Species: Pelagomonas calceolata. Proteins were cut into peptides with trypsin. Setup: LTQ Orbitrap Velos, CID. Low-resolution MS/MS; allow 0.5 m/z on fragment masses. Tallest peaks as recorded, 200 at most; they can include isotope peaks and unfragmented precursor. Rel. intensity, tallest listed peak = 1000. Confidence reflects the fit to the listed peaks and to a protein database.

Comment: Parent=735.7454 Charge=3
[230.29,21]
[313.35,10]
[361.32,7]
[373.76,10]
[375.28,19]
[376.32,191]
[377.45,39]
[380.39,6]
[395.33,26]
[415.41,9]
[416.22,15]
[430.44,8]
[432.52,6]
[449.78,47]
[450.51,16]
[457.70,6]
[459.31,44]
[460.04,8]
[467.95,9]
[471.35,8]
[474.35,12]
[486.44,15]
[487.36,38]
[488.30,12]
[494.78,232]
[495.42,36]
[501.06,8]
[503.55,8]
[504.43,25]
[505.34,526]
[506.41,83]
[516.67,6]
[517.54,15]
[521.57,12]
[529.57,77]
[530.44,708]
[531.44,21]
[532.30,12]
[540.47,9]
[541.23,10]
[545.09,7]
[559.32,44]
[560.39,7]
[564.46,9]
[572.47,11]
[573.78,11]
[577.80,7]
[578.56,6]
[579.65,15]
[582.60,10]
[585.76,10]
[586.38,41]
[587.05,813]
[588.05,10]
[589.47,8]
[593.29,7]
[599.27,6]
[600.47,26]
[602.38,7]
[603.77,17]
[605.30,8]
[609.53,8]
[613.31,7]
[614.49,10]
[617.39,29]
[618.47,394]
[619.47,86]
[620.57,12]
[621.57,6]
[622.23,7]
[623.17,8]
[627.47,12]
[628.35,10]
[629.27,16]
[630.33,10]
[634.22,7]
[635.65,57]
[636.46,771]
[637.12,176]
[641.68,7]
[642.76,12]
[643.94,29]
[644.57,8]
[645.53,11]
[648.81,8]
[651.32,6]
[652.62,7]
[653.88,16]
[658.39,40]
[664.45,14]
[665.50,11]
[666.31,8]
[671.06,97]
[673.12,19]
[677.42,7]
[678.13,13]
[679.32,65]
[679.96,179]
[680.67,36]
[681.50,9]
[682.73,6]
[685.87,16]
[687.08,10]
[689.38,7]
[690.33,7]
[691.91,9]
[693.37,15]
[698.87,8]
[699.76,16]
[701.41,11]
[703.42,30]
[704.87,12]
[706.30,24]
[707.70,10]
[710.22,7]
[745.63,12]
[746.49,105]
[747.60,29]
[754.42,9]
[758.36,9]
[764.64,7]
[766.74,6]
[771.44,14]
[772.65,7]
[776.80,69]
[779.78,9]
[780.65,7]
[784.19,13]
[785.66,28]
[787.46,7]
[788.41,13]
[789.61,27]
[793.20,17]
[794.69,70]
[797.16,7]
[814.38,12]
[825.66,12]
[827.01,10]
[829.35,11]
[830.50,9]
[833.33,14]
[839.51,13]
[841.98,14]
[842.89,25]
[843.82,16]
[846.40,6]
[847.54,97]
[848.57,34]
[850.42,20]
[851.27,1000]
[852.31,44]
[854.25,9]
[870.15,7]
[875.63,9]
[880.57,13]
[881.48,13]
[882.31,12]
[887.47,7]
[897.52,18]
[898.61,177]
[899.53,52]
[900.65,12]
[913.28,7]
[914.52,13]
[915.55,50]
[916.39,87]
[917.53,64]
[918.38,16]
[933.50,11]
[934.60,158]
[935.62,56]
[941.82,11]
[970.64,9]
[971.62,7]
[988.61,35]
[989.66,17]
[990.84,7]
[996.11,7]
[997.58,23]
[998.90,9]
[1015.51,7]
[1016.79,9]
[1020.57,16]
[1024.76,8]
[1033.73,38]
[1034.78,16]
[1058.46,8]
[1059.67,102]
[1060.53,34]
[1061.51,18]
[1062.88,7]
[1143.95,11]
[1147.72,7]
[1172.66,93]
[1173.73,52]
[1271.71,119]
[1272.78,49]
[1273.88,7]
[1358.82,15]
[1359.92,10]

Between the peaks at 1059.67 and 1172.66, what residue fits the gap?
The difference is 112.99, which corresponds to leucine or isoleucine (L/I), residue mass 113.08.

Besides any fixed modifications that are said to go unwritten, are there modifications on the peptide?
Yes, it carries a TMT 6/10/11-plex tag on the N-terminus and a TMT 6/10/11-plex tag on K16.

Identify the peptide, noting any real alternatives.
[+229.1629]-MLEDAQAALVSTQLEK[+229.1629], near certain, 99%

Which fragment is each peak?
851.27 (b14^2); 587.05 (b9^2); 636.46 (b10^2); 530.44 (b8^2); 505.34 (y2); 618.47 (y3); 494.78 (b7^2); 376.32 (y1); 679.96 (b11^2); 934.60 (y6); 1271.71 (b10); 746.49 (y4); 1059.67 (b8); 847.54 (y5); 671.06 (b11-18^2); 1172.66 (b9); 619.47 (y3 13C); 506.41 (y2 13C); 794.69 (b13^2); 935.62 (y6 13C); 1173.73 (b9 13C); 915.55 (b15^2); 1272.78 (b10 13C); 377.45 (y1 13C); 1033.73 (y7); 487.36 (y2-18); 988.61 (b7); 1060.53 (b8 13C); 848.57 (y5 13C); 747.60 (y4 13C); 989.66 (b7 13C); 1034.78 (y7 13C); 488.30 (y2-18 13C)